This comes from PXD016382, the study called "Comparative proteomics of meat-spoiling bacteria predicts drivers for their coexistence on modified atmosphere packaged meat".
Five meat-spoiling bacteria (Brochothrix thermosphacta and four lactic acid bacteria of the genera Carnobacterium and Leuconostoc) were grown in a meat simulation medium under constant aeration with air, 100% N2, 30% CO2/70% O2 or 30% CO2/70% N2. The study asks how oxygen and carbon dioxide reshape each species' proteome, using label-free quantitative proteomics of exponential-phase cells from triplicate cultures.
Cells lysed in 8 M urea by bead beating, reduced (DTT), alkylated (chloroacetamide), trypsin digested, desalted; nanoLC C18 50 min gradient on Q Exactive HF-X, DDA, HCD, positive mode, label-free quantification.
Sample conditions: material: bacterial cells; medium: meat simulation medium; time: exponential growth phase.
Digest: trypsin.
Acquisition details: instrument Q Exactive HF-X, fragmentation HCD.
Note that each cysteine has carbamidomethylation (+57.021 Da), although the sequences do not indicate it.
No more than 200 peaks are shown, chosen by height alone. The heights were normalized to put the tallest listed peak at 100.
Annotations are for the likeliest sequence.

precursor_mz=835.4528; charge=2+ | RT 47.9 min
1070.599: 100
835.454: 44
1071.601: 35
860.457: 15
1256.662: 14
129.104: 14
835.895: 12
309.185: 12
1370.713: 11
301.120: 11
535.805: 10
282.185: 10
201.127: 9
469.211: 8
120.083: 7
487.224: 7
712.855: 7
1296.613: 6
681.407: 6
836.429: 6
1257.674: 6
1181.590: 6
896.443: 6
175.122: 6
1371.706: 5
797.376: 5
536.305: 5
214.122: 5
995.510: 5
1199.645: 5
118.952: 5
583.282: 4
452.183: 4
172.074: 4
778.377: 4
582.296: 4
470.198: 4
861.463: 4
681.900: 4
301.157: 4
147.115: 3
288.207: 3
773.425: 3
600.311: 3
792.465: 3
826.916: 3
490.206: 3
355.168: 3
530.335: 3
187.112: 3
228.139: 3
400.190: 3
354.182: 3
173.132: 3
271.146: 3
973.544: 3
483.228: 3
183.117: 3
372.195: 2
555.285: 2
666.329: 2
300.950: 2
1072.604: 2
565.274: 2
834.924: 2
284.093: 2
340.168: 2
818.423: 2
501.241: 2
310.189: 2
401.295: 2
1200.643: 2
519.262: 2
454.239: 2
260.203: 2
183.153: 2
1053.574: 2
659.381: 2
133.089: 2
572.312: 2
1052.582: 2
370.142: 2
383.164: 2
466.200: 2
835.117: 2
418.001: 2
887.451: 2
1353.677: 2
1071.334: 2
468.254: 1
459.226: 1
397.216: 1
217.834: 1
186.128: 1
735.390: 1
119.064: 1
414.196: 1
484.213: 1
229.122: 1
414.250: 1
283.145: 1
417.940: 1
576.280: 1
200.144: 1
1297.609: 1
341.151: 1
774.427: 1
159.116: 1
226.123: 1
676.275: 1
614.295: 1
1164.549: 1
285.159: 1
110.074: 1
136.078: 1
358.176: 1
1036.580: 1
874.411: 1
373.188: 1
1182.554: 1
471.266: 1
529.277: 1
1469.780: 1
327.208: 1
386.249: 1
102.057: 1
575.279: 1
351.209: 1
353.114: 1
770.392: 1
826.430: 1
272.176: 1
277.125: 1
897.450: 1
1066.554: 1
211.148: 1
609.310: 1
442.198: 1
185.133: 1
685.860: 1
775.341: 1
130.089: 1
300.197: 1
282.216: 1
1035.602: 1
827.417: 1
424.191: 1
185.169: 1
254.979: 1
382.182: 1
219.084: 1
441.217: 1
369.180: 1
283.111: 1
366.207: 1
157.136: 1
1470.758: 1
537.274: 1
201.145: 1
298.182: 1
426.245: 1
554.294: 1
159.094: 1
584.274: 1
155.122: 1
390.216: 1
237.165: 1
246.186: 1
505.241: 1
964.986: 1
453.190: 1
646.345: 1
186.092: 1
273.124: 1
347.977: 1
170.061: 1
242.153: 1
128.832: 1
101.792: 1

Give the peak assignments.
175.122 [y1]; 288.207 [y2]; 401.295 [y3]; 530.335 [y4]; 659.381 [y5]; 773.425 [y6]; 860.457 [y7]; 973.544 [y8]; 1070.599 [y9]; 535.805 [y9(2+)]; 1199.645 [y10]; 1256.662 [y11]; 1370.713 [y12]; 685.860 [y12(2+)]; 1469.780 [y13]; 735.390 [y13(2+)]; 201.127 [b2]; 300.197 [b3]; 471.266 [b5]; 600.311 [b6]; 1052.582 [y9-18]; 1053.574 [y9-17]; 1353.677 [y12-17]; 770.392 [y14-17(2+)]; 183.117 [b2-18]; 282.185 [b3-18]; 397.216 [b4-17]; 454.239 [b5-17]; 582.296 [b6-18]; 583.282 [b6-17]; 173.132 [a2]; 572.312 [a6]; 835.454 [parent(2+)]; 159.116 [internal SV-28]; 172.074 [internal NG]; 183.153 [internal PI-28]; 186.128 [internal VN-28]; 187.112 [internal SV]; 211.148 [internal PI]; 214.122 [internal VN]; 271.146 [internal VNG]; 283.145 [internal SVN-18]; 298.182 [internal PIS]; 301.120 [internal NGE]; 301.157 [internal SVN]; 358.176 [internal SVNG]; 400.190 [internal VNGE]; 102.057 [E immonium]; 536.305 [y9(2+)+i]; 774.427 [y6+i]; 861.463 [y7+i]; 1071.601 [y9+i]; 1072.604 [y9+2i]; 1200.643 [y10+i]; 1257.674 [y11+i]; 1371.706 [y12+i]

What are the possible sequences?
ISVNGEPISNEEILR
Confidence: very high